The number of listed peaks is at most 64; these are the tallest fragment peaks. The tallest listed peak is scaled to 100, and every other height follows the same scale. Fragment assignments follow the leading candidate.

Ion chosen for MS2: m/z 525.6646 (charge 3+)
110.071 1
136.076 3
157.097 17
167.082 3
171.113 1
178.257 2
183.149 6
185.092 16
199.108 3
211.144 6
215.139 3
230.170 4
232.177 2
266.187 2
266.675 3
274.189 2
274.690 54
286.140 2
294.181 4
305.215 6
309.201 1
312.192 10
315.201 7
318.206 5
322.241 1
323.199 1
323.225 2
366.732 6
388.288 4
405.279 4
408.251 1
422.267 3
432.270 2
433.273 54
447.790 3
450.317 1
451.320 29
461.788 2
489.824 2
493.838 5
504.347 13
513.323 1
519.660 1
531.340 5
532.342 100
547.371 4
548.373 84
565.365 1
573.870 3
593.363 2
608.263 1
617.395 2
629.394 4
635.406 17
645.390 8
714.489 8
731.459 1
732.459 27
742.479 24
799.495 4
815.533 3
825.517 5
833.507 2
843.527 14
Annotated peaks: 451.320 = y1 | 548.373 = y2 | 274.690 = y2^2 | 635.406 = y3 | 318.206 = y3^2 | 732.459 = y4 | 366.732 = y4^2 | 833.507 = y5 | 433.273 = b1 | 532.342 = b2 | 629.394 = b3 | 742.479 = b4 | 843.527 = b5 | 617.395 = y3-H2O | 309.201 = y3-H2O^2 | 408.251 = y5-H2O^2 | 513.323 = y7-H2O^2 | 825.517 = b5-H2O | 405.279 = a1 | 504.347 = a2 | 714.489 = a4 | 815.533 = a5 | 519.660 = precursor-H2O^3 | 157.097 = PS-CO internal | 167.082 = PS-H2O internal | 171.113 = TP-CO internal | 183.149 = PL-CO internal | 185.092 = PS internal | 199.108 = TP internal | 211.144 = PL internal | 215.139 = LT internal | 286.140 = TPS internal | 294.181 = PLT-H2O internal | 312.192 = PLT internal | 305.215 = tag ion
Assignment: (tmtpro)-QVPLTPSPK(tmtpro) (99%)
Mods: a TMTpro tag on the N-terminus and a TMTpro tag on K9; Molecular formula: C60[13C]14H125N13[15N]4O19; Bonds covered: 8 of 8; Neutral mass: 1573.972 Da; Residues whose order the peaks leave open: none

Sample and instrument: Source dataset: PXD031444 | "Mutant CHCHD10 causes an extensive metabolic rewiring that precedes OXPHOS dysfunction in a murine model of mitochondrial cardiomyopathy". This sample is of Mus musculus origin. Recorded for this sample: material: heart. Protein cleavage by trypsin. Setup: Orbitrap Fusion Lumos, HCD.